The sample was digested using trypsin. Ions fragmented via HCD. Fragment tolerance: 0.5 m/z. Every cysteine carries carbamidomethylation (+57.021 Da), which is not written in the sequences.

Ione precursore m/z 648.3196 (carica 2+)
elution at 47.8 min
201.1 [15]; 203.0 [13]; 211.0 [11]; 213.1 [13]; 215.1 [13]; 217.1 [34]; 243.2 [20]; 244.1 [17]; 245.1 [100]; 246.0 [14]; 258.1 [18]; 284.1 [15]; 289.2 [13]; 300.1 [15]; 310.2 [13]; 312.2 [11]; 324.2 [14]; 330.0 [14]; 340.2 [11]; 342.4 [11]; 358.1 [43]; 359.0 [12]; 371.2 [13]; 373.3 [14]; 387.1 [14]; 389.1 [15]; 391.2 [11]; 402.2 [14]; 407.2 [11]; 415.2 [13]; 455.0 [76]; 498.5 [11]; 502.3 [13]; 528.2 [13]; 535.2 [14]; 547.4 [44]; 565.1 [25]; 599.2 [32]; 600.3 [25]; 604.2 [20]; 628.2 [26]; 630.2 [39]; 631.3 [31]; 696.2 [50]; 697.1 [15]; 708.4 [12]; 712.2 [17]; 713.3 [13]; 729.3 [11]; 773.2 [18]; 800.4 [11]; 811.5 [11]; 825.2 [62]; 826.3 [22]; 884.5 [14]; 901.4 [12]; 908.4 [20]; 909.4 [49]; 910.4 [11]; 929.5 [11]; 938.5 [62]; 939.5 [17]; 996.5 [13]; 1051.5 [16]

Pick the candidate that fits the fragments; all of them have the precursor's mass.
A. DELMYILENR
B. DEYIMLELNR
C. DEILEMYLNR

C
b and y ions matched in the spectrum: 5 for A, 4 for B and 10 for C.

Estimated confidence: 99%
Matched peaks:
* 289.2 = y(2)
* 402.2 = y(3)
* 565.1 = y(4)
* 696.2 = y(5)
* 825.2 = y(6)
* 938.5 = y(7)
* 1051.5 = y(8)
* 245.1 = b(2)
* 358.1 = b(3)
* 340.2 = b(3)-18
* 217.1 = a(2)
* 330.0 = a(3)
* 359.0 = b(3) isotope
* 697.1 = y(5) isotope
* 826.3 = y(6) isotope
* 939.5 = y(7) isotope